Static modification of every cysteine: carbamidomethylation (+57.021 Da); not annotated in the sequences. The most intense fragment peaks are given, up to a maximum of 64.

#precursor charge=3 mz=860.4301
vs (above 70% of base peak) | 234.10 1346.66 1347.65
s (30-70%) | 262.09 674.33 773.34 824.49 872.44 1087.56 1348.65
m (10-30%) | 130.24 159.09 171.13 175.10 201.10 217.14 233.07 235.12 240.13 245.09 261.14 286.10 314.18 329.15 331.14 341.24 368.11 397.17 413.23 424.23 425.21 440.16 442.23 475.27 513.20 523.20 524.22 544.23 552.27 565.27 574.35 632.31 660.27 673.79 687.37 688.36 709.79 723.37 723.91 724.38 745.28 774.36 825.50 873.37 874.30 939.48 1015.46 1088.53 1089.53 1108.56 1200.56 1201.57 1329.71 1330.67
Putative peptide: NFSSEQQAELVPYFDHLVTNLK, probability 99%
Modified residues: none
Formula: C117H175N29O37
Calculated mass: 2578.2704 Da
Error: -0.7 ppm
Backbone bonds with an ion: 9 of 21
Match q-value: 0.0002
Order taken from the database: N1-F2, S3-E5, Q6-L10, P12-F14, T19-K22
Ion assignments:
| m/z | ion |
|---|---|
| 475.27 | y4 |
| 574.35 | y5 |
| 687.37 | y6 |
| 824.49 | y7 |
| 939.48 | y8 |
| 1346.66 | y11 |
| 674.33 | y11²⁺ |
| 723.37 | y12²⁺ |
| 773.34 | y20³⁺ |
| 262.09 | b2 |
| 565.27 | b5 |
| 245.09 | b2-NH3 |
| 331.14 | b3-H2O |
| 234.10 | a2 |
| 825.50 | y7 isotope |

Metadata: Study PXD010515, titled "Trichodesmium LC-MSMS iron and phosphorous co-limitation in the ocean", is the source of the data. The sample derives from Trichodesmium erythraeum IMS101. Sample conditions: strain: IMS101. The protein sample was treated with trypsin for digestion. Instrument of acquisition: Orbitrap Fusion. The fragment scans are low resolution (about ±0.5 m/z).